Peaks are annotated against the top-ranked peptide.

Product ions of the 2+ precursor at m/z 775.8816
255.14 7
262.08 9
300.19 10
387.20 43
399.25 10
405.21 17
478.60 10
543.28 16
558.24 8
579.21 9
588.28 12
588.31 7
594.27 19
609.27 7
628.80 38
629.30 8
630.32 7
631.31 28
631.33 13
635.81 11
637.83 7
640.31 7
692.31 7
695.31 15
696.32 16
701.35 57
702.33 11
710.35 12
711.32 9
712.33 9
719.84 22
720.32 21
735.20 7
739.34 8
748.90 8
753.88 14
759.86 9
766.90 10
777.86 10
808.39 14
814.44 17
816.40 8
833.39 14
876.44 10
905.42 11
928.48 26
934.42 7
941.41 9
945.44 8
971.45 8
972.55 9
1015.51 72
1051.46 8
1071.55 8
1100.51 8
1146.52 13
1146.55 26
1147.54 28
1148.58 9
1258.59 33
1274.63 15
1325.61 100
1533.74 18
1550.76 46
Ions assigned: 387.20 is y3; 543.28 is y5; 630.32 is y6; 701.35 is y7; 814.44 is y8; 928.48 is y9; 1015.51 is y10; 1146.55 is y11; 405.21 is b3; 628.80 is y12-H2O(2+); 629.30 is y12-NH3(2+); 833.39 is b7-NH3; 1147.54 is b11-NH3; 1550.76 is parent
Suggested sequence: IYQMSNLASGVPDR, 50%; or LYQMSNLASGVPDR, 50%
Leucine and isoleucine cannot be told apart here.

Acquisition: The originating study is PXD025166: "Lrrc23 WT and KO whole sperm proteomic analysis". Biological source: Mus musculus. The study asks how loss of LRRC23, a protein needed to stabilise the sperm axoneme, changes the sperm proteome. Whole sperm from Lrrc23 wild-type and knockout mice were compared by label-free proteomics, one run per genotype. Sperm lysed in 6 M urea, methanol-chloroform precipitation, Rapigest, DTT reduction, iodoacetamide alkylation, in-solution trypsin digestion, C18 tip cleanup; nanoLC C18 18-min gradient on timsTOF Pro, positive mode. Sample details: material: sperm; genotype: Lrrc23 knockout; extract: urea lysate, trypsin digest. enzyme=trypsin. The mass spectrometer used for acquisition was timsTOF Pro.